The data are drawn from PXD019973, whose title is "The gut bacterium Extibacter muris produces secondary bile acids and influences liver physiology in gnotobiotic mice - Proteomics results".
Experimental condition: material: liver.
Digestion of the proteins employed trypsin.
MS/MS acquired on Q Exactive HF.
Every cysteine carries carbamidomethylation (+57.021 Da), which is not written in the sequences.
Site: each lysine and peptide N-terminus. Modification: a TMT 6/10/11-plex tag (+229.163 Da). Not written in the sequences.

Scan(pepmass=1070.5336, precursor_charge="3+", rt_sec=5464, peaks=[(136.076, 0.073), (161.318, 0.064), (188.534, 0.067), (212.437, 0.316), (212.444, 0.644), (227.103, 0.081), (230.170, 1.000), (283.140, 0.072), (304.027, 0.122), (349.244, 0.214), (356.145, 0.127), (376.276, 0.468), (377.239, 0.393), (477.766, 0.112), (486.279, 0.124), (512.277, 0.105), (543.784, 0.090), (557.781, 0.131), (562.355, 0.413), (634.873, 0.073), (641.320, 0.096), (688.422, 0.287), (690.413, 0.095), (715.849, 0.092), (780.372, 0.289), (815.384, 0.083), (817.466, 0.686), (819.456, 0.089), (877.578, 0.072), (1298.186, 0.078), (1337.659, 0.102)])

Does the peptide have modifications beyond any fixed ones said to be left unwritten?
None to report.

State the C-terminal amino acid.
Residue: lysine (K).

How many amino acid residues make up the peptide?
The peptide has 23 residues.

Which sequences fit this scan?
#1 FPTLEHCTTGGESLLPEEYEQWK, 0.99

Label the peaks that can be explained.
136.076: imm Y
227.103: int PE
230.170: whole tag
349.244: a1
356.145: int PEE
376.276: y1
377.239: b1
477.766: b6^2+
557.781: b7^2+
562.355: y2
688.422: b4
690.413: y3
715.849: b11^2+
780.372: b12^2+
817.466: b5
819.456: y4
1337.659: y8

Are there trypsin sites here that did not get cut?
None.

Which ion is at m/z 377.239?
mz=377.239; ion=b1; description=the first residue (F), charge 1+

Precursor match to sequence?
Calculated m/z: 1070.5337; error: -0.1 ppm.

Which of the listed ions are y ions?
y1, y2, y3, y4 and y8.